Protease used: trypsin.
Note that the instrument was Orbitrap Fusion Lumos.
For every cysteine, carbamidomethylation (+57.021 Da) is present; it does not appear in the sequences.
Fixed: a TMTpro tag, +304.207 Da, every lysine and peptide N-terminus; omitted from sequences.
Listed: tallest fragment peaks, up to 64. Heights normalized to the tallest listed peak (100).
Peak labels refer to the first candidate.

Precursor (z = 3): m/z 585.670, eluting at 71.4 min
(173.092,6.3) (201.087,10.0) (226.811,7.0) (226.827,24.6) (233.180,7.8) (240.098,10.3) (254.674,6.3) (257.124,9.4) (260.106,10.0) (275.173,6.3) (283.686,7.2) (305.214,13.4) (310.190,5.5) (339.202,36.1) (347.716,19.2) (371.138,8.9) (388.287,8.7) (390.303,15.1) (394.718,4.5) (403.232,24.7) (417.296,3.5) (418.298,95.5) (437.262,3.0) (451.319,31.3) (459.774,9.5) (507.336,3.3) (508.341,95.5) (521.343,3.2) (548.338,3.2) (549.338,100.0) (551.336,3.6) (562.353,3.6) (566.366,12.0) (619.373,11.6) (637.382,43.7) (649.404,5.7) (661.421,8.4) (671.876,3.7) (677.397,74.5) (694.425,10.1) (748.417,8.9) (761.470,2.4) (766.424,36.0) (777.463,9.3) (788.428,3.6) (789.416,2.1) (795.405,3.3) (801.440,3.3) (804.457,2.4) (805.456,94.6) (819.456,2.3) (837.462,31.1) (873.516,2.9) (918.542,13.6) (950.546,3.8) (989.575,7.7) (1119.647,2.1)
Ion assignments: 451.319 -> y1 +K, 508.341 -> y2 +G, 254.674 -> y2++, 637.382 -> y3 +E, 766.424 -> y4 +E, 837.462 -> y5 +A, 950.546 -> y6 +L, 418.298 -> b1 +I, 549.338 -> b2 +M, 677.397 -> b3 +Q, 805.456 -> b4 +Q, 918.542 -> b5 +L, 989.575 -> b6 +A, 619.373 -> y3-H2O, 310.190 -> y3-H2O++, 748.417 -> y4-H2O, 819.456 -> y5-H2O, 788.428 -> b4-NH3, 390.303 -> a1, 521.343 -> a2, 649.404 -> a3, 777.463 -> a4, 173.092 -> internal-AE-CO, 201.087 -> internal-AE, 257.124 -> internal-QQ, 260.106 -> internal-MQ, 305.214 -> intact tag
Matches:
* IMQQLAEEGK - 99%
Theoretical neutral mass: 1753.9894 Da; Intensity explained: 75%; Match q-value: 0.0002; Precursor neutral mass: 1753.988 Da